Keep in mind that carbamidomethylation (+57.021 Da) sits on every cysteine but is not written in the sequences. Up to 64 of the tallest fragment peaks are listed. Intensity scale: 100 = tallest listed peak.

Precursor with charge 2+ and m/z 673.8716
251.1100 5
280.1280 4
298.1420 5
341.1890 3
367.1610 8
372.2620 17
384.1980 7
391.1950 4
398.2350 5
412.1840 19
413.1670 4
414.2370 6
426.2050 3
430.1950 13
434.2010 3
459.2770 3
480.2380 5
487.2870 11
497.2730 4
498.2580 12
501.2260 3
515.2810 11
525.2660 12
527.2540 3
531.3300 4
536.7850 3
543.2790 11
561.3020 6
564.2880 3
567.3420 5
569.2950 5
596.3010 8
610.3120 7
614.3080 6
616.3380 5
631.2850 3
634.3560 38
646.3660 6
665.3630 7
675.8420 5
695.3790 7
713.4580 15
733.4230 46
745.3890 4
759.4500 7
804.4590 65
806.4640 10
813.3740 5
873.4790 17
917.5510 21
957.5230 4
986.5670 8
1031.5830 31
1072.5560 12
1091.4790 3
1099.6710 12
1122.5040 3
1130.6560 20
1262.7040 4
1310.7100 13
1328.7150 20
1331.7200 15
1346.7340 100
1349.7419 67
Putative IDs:
1) ESVNLAVFDKPK (confident)
Modifications: none
Precursor mass error: +3.3 ppm
Intensity explained: 59%
Interpreted peaks:
y3: 372.2620
y4: 487.2870
y5: 634.3560
y6: 733.4230
y7: 804.4590
y8: 917.5510
y8++: 459.2770
y9: 1031.5830
y10: 1130.6560
b4: 430.1950
b5: 543.2790
b6: 614.3080
y5-H2O: 616.3380
b3-H2O: 298.1420
b4-H2O: 412.1840
b4-NH3: 413.1670
b5-H2O: 525.2660
b6-H2O: 596.3010
b7-H2O: 695.3790
a5: 515.2810
precursor-NH3++: 665.3630
precursor: 1346.7340
FDK internal: 391.1950
SVNL internal: 414.2370

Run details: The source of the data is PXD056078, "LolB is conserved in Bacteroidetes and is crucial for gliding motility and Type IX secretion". The sample derives from Flavobacterium johnsoniae. The enzyme used for digestion was trypsin. Instrument for these spectra: timsTOF Pro.